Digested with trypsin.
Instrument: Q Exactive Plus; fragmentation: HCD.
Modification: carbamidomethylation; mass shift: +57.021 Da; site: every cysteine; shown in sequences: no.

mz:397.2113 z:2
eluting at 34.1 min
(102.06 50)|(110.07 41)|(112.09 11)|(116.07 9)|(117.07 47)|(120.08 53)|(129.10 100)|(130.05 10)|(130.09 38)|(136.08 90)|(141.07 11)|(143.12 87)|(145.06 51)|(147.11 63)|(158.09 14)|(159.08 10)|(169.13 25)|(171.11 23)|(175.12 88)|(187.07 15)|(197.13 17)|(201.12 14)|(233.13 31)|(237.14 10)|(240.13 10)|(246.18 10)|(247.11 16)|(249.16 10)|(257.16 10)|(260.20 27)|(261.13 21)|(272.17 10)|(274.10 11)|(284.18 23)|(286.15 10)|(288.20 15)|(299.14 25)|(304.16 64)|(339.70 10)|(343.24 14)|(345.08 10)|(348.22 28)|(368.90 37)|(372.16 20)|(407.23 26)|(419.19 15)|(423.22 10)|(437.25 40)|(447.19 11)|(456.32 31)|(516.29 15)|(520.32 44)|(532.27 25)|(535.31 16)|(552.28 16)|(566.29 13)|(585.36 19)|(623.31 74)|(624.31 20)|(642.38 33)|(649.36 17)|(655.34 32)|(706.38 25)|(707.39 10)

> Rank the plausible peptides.
SGELM(+15.99)IK (confidence 99%)

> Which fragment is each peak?
102.06 imm(E); 117.07 a2; 129.10 y1-H2O; 130.09 y1-NH3; 145.06 b2; 147.11 y1; 260.20 y2; 274.10 b3; 343.24 y3-CH4SO; 407.23 y3; 456.32 y4-CH4SO; 520.32 y4; 585.36 y5-CH4SO; 642.38 y6-CH4SO; 649.36 y5; 706.38 y6

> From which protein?
FYVE and coiled-coil domain-containing protein 1 (FYCO1, Q9BQS8), residues 1343 to 1349.

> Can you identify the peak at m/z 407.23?
m/z 407.23 is identified as y3, representing the last 3 residues (MIK), charge 1+.

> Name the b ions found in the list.
b2 and b3.